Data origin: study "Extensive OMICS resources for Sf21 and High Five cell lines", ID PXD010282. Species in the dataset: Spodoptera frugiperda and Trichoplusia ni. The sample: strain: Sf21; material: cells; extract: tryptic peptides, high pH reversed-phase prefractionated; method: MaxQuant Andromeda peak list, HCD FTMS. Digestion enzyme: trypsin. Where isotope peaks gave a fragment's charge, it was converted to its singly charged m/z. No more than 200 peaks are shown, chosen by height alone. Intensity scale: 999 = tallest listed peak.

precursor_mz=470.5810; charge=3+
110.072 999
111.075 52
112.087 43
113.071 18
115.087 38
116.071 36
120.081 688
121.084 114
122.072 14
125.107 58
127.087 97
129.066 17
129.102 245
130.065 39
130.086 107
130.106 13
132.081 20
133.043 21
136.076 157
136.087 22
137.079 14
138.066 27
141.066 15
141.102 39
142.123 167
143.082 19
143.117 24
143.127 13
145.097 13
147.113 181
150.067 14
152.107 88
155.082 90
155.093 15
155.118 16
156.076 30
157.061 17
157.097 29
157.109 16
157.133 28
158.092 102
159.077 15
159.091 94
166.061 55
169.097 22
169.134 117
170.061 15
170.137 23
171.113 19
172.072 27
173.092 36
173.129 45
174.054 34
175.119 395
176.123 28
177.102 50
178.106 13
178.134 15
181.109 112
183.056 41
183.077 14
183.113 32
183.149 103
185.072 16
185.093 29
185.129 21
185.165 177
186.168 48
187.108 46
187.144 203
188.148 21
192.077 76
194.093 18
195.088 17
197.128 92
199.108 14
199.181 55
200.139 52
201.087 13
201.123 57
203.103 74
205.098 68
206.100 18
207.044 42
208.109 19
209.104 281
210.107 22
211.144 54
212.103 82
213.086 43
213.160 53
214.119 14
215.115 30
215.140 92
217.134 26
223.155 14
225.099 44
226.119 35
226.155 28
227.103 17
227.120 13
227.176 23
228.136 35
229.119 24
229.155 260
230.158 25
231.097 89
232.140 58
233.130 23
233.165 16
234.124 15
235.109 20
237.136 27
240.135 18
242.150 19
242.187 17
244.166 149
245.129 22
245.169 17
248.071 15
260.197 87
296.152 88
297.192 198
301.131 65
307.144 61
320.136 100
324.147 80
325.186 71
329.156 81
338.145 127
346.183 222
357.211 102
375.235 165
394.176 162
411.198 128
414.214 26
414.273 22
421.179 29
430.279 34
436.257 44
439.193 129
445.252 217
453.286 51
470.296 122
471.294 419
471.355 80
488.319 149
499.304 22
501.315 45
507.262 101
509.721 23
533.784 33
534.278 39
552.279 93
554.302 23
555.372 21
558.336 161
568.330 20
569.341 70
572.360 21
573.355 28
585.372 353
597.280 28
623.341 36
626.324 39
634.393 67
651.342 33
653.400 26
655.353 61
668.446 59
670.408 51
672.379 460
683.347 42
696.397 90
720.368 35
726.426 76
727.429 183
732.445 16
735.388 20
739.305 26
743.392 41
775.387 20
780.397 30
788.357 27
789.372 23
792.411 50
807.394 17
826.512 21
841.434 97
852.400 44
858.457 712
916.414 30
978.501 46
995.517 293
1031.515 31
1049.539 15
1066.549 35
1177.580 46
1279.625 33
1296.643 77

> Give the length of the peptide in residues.
Number of residues: 12.

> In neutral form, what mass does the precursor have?
Neutral mass = 3 × (m/z − 1.00728) = 1408.721 Da.

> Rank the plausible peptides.
1. LTEAHWNLVNGR (99%)

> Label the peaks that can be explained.
175.119 = y1; 232.140 = y2; 346.183 = y3; 445.252 = y4; 558.336 = y5; 672.379 = y6; 858.457 = y7; 995.517 = y8; 1066.549 = y9; 533.784 = y9++; 1296.643 = y11; 215.140 = b2; 552.279 = b5; 852.400 = b7; 157.109 = y1-H2O; 158.092 = y1-NH3; 215.115 = y2-NH3; 329.156 = y3-NH3; 655.353 = y6-NH3; 841.434 = y7-NH3; 1177.580 = y10-H2O; 1279.625 = y11-NH3; 197.128 = b2-H2O; 187.144 = a2; 320.136 = internal EAH-H2O; 338.145 = internal EAH; 414.214 = internal WNL; 439.193 = internal TEAH; 110.072 = immonium H; 112.087 = immonium R-NH3; 159.091 = immonium W; 111.075 = immonium H isotope; 176.123 = y1 isotope; 188.148 = a2 isotope

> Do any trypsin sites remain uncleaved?
There are none.

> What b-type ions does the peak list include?
b2, b5 and b7.